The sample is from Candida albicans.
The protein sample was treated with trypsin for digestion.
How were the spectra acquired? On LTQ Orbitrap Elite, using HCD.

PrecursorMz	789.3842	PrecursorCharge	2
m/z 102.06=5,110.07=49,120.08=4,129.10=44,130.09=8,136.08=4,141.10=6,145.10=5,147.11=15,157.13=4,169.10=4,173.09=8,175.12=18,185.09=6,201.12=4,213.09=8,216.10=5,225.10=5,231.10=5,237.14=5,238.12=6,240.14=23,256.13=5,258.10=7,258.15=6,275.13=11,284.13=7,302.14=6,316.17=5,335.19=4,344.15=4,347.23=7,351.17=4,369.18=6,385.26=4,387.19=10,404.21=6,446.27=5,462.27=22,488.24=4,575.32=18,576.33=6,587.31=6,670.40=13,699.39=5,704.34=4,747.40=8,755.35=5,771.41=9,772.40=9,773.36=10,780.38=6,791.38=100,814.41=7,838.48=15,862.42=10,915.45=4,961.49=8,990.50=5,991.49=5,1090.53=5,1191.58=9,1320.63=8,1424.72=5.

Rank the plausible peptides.
EKETEVDGDIDSIK (99%)

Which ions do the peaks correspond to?
102.06 is a1, 129.10 is y1-18, 130.09 is y1-17, 147.11 is y1, 240.14 is b2-18, 258.15 is b2, 344.15 is internal-EVD, 347.23 is y3, 369.18 is b3-18, 387.19 is b3, 488.24 is b4, 747.40 is y7, 780.38 is prec-18^2+, 862.42 is y8, 961.49 is y9, 1090.53 is y10, 1191.58 is y11, 1320.63 is y12

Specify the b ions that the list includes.
b2, b3 and b4.

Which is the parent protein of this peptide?
Thioredoxin-like fold domain-containing protein (CAALFM_C401460CA, A0A1D8PLE6), residues 93 to 106.

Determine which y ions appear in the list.
y1, y3, y7, y8, y9, y10, y11 and y12.